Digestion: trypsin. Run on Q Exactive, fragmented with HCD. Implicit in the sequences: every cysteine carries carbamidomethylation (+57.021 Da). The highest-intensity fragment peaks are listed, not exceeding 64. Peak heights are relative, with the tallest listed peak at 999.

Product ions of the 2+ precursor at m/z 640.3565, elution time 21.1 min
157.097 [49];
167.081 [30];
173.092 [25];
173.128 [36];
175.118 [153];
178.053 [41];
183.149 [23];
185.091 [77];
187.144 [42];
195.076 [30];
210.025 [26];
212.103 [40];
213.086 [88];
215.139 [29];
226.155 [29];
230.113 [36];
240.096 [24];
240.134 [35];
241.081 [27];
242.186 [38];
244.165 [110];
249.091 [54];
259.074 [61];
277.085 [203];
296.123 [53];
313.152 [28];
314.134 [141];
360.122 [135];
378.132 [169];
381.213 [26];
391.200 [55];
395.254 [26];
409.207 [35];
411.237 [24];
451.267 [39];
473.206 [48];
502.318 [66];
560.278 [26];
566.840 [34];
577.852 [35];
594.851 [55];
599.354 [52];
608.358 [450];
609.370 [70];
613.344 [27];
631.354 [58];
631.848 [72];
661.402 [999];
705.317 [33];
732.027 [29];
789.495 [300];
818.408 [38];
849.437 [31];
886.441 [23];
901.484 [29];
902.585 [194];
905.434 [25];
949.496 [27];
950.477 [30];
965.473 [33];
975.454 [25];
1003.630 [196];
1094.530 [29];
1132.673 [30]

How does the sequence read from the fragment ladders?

Taking the precursor at m/z 640.3565 with its charge of 2+, we get a neutral mass of 1278.698 Da.

y series, C-terminal end first, starting from the mass of water plus a proton (19.018):
y1 175.118: +156.100 = R
y3 451.267: +276.149 = a mass that would fit L/I + Y
y5 661.402: +210.135 = a mass that would fit L/I + P
y6 789.495: +128.093 = K
y7 902.585: +113.090 = L/I
y8 1003.630: +101.045 = T
y9 1132.673: +129.043 = E
From the last y ion to the intact peptide (MH+): 147.03 = M(+15.99)

Series: b; read from: N-terminus; start: a proton (1.007):
b2 277.085: +276.078 = a mass that would fit E + M(+15.99)
b3 378.132: +101.047 = T

Combined: M[Oxidation]ETLK[210.135][276.149]R. These steps give only the mass of each gap. Read L as L or I.

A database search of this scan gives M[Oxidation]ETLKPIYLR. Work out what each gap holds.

PI accounts for the 210.135 gap (calc. 210.137).
YL accounts for the 276.149 gap (calc. 276.147).
Total: 1278.701 Da calculated, 1278.698 Da from the precursor.

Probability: 99%
Interpreted peaks: [(175.118, "y1"), (187.144, "int(TL-CO)"), (213.086, "b2-CH4SO"), (215.139, "int(TL)"), (226.155, "int(KP)"), (242.186, "int(LK)"), (249.091, "a2"), (259.074, "b2-H2O"), (277.085, "b2"), (314.134, "b3-CH4SO"), (360.122, "b3-H2O"), (378.132, "b3"), (395.254, "y6 2+"), (451.267, "y3"), (473.206, "b4-H2O"), (502.318, "y8 2+"), (566.840, "y9 2+"), (608.358, "p-CH4SO 2+"), (631.354, "p-H2O 2+"), (631.848, "p-NH3 2+"), (661.402, "y5"), (789.495, "y6"), (902.585, "y7"), (1003.630, "y8"), (1132.673, "y9")]